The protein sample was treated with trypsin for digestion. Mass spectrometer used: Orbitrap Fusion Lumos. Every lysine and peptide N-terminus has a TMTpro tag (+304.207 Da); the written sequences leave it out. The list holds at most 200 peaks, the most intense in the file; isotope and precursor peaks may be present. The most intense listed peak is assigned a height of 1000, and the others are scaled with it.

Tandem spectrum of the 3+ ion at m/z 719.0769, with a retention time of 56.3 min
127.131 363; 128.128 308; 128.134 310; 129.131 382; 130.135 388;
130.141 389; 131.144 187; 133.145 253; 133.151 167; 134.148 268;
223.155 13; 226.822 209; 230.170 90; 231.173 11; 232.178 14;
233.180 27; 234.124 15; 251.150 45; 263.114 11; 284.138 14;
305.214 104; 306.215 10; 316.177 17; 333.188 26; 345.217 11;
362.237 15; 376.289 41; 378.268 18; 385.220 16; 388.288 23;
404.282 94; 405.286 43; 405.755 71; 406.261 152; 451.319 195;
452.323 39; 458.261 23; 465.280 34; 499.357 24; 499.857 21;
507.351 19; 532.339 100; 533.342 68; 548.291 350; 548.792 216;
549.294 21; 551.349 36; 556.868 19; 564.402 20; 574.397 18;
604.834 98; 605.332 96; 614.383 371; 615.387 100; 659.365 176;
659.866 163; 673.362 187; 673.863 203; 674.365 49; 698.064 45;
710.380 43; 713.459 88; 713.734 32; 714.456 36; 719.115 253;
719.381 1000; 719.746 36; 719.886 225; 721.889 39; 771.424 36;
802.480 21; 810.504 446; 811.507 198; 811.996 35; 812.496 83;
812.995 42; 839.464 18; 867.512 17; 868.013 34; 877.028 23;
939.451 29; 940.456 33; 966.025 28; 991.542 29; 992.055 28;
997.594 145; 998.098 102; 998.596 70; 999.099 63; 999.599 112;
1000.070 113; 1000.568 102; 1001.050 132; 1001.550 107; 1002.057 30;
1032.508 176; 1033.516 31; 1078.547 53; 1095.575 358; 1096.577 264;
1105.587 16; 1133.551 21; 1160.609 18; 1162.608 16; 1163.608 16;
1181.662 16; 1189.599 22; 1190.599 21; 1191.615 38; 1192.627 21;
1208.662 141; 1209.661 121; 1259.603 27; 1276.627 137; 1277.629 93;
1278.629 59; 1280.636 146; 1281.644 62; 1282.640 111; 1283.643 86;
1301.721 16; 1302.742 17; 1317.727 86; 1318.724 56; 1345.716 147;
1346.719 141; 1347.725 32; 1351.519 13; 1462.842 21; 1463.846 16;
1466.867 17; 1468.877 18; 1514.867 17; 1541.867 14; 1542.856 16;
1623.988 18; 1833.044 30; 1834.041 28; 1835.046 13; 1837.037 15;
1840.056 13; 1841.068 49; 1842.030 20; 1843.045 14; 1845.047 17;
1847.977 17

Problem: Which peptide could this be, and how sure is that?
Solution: LRDQYDLHPVYK
Reliability: 0.99

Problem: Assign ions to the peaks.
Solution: 127.131 [tag reporter], 128.128 [tag reporter], 128.134 [tag reporter], 129.131 [tag reporter], 130.135 [tag reporter], 130.141 [tag reporter], 131.144 [tag reporter], 133.145 [tag reporter], 133.151 [tag reporter], 134.148 [tag reporter], 223.155 [internal LH-CO], 251.150 [internal LH], 305.214 [tag ion], 306.215 [tag ion iso1], 345.217 [b3²⁺], 405.755 [y4²⁺], 451.319 [y1], 452.323 [y1 iso1], 548.291 [b6²⁺], 548.792 [b6²⁺ iso1], 549.294 [b6²⁺ iso2], 574.397 [b2], 604.834 [b7²⁺], 605.332 [b7²⁺ iso1], 614.383 [y2], 615.387 [y2 iso1], 673.362 [b8²⁺], 673.863 [b8²⁺ iso1], 674.365 [b8²⁺ iso2], 721.889 [b9²⁺], 771.424 [b10²⁺], 810.504 [y4], 811.507 [y4 iso1], 1078.547 [b6-NH3], 1095.575 [b6], 1096.577 [b6 iso1], 1208.662 [b7], 1209.661 [b7 iso1], 1317.727 [a8], 1318.724 [a8 iso1], 1345.716 [b8], 1346.719 [b8 iso1], 1347.725 [b8 iso2]
Probable second peptide in the scan: TPWISSEASR, charge 2, m/z 719.39; its peaks: 333.188 [y3], 802.480 [b4], 1032.508 [y9], 1105.587 [b7]